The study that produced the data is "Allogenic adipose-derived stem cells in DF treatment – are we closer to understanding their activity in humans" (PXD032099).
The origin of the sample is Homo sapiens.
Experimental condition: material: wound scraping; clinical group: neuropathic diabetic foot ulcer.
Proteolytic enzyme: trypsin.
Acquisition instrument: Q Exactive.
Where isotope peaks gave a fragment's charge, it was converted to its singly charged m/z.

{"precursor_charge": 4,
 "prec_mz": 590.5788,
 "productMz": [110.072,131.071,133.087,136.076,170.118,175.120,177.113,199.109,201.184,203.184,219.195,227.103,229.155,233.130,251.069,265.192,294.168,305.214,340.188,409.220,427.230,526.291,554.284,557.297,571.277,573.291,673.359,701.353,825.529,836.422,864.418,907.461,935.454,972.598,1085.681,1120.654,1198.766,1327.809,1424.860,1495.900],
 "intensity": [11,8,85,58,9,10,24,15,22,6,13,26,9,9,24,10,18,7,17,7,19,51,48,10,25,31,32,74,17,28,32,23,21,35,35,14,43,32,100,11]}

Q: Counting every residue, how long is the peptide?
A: The peptide has 16 residues.

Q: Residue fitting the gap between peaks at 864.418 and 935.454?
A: The step is 71.036; alanine (A) has residue mass 71.037 and matches it.

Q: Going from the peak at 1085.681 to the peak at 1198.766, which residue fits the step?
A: The difference is 113.085, which corresponds to leucine or isoleucine (L/I), residue mass 113.084.

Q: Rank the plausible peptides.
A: RHPYFYAPELLFFAK[+304.2054]R
Reliability: firm
Other candidates: none

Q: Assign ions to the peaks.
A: 110.072 imm. H, 136.076 imm. Y, 175.120 y1, 199.109 internal-PE-CO, 227.103 internal-PE, 294.168 b2, 305.214 tag ion, 340.188 internal-PEL, 526.291 a4, 554.284 b4, 673.359 a5, 701.353 b5, 825.529 y4, 836.422 a6, 864.418 b6, 907.461 a7, 935.454 b7, 972.598 y5, 1085.681 y6, 1198.766 y7, 1327.809 y8, 1424.860 y9, 1495.900 y10

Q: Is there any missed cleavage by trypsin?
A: No cut occurred after R1 and K15, so the count is 2.

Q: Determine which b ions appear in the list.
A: b2, b4, b5, b6 and b7.

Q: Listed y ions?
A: y1, y4, y5, y6, y7, y8, y9 and y10.

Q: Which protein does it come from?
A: Albumin (ALB, P02768), residues 169 to 184.